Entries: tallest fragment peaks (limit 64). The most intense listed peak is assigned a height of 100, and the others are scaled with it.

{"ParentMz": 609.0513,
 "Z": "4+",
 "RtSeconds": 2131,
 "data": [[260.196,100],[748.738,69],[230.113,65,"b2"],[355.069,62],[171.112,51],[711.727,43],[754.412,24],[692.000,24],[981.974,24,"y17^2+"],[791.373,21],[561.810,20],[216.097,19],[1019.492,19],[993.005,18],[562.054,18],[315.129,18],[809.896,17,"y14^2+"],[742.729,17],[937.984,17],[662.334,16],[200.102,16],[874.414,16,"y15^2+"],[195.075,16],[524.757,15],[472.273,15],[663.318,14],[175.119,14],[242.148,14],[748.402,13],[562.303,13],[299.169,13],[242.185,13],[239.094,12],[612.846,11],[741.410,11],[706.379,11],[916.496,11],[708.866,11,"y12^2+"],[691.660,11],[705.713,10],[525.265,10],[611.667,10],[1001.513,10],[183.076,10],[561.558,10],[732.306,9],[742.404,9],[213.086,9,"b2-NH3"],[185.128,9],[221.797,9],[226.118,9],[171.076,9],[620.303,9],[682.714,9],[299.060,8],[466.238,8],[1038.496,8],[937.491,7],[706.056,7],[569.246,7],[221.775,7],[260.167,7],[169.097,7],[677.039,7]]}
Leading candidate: TQIQSQESDLKSQEDDLNRAK
How sure: probable
Lower-ranked matches: nothing close
Elemental formula: C98H165N31O41
Monoisotopic mass: 2432.1779 Da
Share of listed intensity explained: 13%
Protein's organism: Homo sapiens

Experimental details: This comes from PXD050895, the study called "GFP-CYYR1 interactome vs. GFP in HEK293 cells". Sample origin: Homo sapiens. Conditions of this sample: strain: HEK293; material: cell lysate; extract: GFP-Trap affinity pull-down. Enzyme: trypsin. Which instrument and fragmentation? Q Exactive HF-X and HCD.